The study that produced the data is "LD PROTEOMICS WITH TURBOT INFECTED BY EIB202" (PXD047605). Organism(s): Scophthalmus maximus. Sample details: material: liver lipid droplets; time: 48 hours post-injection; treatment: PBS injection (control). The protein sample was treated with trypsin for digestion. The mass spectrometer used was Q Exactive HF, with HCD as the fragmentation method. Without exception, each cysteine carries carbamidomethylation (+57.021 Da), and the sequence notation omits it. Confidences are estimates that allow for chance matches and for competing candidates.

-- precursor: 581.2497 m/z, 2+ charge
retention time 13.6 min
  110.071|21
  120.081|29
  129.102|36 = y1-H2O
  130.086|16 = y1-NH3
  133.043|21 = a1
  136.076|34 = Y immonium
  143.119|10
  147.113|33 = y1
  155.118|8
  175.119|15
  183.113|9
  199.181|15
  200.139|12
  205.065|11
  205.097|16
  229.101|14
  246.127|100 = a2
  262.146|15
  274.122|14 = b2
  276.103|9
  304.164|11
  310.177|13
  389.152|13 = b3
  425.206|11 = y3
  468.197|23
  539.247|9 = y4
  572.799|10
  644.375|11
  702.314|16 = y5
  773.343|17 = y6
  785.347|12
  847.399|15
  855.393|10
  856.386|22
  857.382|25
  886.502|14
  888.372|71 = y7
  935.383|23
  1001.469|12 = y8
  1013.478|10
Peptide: CLDAYNYDK (high, 99%)
Modified residues: only the fixed ones; Error: +3.5 ppm; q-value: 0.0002; Measured neutral mass: 1160.485 Da; Order taken from the database: Y7-D8